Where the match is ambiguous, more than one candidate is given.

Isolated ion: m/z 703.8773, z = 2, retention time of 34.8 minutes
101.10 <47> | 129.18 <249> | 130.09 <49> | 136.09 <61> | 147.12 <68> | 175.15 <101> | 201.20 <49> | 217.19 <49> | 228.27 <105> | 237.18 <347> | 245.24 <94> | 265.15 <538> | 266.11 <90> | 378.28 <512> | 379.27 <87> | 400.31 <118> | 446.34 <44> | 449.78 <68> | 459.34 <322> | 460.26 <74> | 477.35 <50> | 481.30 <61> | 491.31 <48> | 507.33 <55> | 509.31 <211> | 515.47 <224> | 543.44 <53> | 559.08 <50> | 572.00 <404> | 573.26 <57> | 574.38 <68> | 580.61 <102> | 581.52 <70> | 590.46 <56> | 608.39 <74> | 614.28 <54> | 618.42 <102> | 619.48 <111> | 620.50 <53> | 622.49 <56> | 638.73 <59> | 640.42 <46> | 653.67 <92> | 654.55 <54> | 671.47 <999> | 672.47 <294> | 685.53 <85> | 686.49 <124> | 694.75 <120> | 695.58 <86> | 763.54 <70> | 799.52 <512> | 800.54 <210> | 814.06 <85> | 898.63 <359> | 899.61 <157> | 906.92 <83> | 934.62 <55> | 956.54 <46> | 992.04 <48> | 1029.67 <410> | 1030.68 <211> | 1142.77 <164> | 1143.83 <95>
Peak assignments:
y1: 175.15
y4: 459.34
y5: 574.38
y6: 671.47
y7: 799.52
y7^2+: 400.31
y8: 898.63
y8^2+: 449.78
y9: 1029.67
y9^2+: 515.47
y10: 1142.77
y10^2+: 572.00
y11^2+: 653.67
b2: 265.15
b3: 378.28
b4: 509.31
b5: 608.39
b4-H2O: 491.31
b5-H2O: 590.46
a2: 237.18
a4: 481.30
prec-H2O^2+: 694.75
Y immonium: 136.09
b3 M+1: 379.27
y4 M+1: 460.26
y6 M+1: 672.47
y7 M+1: 800.54
y8 M+1: 899.61
y9 M+1: 1030.68
y10 M+1: 1143.83
Top candidate: TYIMVKPDGVQR, probability 99%
Mods: none; Molecular formula: C62H103N17O18S; Calculated monoisotopic mass: 1405.7388 Da; Precursor error: +0.9 ppm; Bonds covered: 9 of 11; Protein match: Nucleoside diphosphate kinase (TGME49_295350, A0A125YXT9); Protein's organism: Toxoplasma gondii; Neutral mass: 1405.740 Da; Order not fixed by the main ion series: G9-Q11

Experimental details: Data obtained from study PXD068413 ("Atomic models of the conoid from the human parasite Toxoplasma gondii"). Derived from Toxoplasma gondii. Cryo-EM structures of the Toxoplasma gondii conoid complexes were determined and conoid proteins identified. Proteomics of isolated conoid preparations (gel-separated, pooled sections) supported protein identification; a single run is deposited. Digestion: trypsin. MS used: Orbitrap Eclipse. Fragment m/z values are accurate only to about 0.5.